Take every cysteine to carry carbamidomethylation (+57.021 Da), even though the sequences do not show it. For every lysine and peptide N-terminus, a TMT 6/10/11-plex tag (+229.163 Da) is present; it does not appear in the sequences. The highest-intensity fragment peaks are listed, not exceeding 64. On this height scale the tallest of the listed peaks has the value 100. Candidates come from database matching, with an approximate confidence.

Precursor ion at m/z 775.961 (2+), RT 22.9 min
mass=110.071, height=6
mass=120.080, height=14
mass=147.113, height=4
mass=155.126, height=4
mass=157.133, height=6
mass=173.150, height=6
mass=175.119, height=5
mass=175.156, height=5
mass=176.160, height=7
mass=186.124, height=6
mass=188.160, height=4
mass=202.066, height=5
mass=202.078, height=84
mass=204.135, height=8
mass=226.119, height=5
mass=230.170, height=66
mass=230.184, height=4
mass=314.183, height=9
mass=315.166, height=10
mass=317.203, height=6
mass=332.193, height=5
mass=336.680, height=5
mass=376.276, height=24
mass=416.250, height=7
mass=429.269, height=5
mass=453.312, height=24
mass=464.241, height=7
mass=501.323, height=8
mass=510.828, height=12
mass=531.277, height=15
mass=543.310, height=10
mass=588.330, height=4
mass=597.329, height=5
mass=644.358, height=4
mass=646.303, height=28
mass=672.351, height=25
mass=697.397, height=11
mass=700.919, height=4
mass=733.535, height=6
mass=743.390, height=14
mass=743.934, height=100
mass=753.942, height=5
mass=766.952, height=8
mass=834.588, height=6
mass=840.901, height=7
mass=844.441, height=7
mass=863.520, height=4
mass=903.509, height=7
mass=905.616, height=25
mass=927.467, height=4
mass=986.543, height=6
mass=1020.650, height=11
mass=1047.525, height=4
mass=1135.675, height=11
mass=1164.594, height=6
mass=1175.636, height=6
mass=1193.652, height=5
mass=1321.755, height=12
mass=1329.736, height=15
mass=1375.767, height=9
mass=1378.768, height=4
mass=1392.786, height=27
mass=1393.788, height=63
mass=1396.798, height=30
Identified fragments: y1 (376.276), y2 (733.535), y3 (834.588), y4 (905.616), y4(2+) (453.312), y5 (1020.650), y5(2+) (510.828), y6 (1135.675), b1 (416.250), b2 (531.277), b3 (646.303), b6 (1175.636), b6(2+) (588.330), precursor-H2O(2+) (766.952), intact tag (230.170)
Likeliest peptide: WDDATKK
Estimated confidence: near certain
Other contenders: none found
Molecular formula: C62[13C]12H118N13[15N]3O19; Calculated monoisotopic mass: 1549.9073 Da; Intensity explained: 29%; Backbone bonds with an ion: 6 of 6; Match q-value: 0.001

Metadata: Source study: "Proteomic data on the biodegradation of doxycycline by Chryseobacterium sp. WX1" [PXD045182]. The biological source of the sample is Chryseobacterium sp. P567. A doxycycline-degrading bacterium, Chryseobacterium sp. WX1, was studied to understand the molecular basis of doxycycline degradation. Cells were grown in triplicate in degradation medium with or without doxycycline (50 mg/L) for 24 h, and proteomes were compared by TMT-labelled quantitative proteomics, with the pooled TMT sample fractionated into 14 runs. The sample: strain: WX1; material: cells; time: 24 h; medium: doxycycline degradation medium. Protein cleavage by trypsin. Fragmentation: HCD; instrument: Orbitrap Exploris 480.